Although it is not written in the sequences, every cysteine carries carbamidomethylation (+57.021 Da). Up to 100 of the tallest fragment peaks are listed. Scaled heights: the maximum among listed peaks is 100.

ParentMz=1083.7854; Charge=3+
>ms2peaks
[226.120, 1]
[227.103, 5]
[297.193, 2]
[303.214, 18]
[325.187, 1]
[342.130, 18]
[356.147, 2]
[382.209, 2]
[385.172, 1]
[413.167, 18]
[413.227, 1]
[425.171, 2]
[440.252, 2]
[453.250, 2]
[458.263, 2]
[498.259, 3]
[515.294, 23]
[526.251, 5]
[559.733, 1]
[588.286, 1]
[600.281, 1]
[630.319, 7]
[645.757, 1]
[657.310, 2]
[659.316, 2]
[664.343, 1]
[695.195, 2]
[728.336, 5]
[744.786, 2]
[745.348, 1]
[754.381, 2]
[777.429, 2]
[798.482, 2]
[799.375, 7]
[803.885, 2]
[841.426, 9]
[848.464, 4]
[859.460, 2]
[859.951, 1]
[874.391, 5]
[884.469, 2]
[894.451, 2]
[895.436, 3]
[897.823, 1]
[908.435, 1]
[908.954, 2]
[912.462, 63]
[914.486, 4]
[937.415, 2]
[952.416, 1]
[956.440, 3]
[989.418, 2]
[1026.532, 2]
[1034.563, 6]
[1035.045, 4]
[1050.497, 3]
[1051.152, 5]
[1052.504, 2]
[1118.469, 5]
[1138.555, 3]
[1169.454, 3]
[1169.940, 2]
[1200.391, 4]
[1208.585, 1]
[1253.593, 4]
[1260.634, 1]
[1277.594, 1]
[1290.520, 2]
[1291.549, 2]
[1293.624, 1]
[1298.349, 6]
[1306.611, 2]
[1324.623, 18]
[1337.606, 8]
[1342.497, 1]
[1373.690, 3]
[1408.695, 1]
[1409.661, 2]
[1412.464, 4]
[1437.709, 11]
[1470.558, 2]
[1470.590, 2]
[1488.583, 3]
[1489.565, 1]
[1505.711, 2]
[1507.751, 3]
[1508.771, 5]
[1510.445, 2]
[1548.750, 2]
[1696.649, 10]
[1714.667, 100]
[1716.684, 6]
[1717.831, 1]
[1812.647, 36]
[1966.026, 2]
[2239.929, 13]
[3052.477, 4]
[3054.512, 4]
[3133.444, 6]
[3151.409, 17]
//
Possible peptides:
- APGVQM(+15.99)QAIPEDAIPEES(+79.97)GDEDEDDPDKR | 98%
Modified residues: oxidation on M6 and phosphorylation on S18; Formula: C129H202N35O59PS; Theoretical neutral mass: 3248.3340 Da; Mass error: +0.1 ppm; Intensity explained: 70%; Backbone bonds with an ion: 19 of 28; Species: Homo sapiens; Residues the ladder does not order: A1-G3, P10-E11, P15-S18, G19-D20, P26-D27, K28-R29
Fragment ions: 226.120 (b3); 227.103 (int(PE)); 297.193 (a4); 303.214 (y2); 325.187 (b4); 342.130 (int(PED)); 356.147 (int(PEE)); 382.209 (int(PGVQ)); 413.167 (int(PEDA)); 453.250 (b5); 515.294 (y4); 526.251 (int(PEDAI)); 559.733 (y9^2+); 600.281 (b6); 630.319 (y5); 645.757 (y11^2+); 664.343 (b7-CH4SO); 695.195 (int(PEES(+79.97)GD)); 728.336 (b7); 744.786 (y13-H3PO4^2+); 745.348 (y6); 799.375 (b8); 848.464 (b9-CH4SO); 874.391 (y7); 884.469 (a9); 894.451 (b9-H2O); 895.436 (b9-NH3); 897.823 (y15-H2O^2+); 912.462 (b9); 989.418 (y8); 1118.469 (y9); 1138.555 (b11); 1169.454 (y20^2+); 1253.593 (b12); 1290.520 (y11); 1306.611 (b13-H2O); 1324.623 (b13); 1437.709 (b14); 1488.583 (y13-H3PO4); 1714.667 (y15-H3PO4); 1812.647 (y15); 2239.929 (y20-H3PO4)

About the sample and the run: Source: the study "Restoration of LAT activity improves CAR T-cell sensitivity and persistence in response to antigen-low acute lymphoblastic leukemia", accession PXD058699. Sample species: Homo sapiens. Digestion protease: trypsin. Note that the instrument was Q Exactive HF-X. Where isotope peaks gave a fragment's charge, it was converted to its singly charged m/z.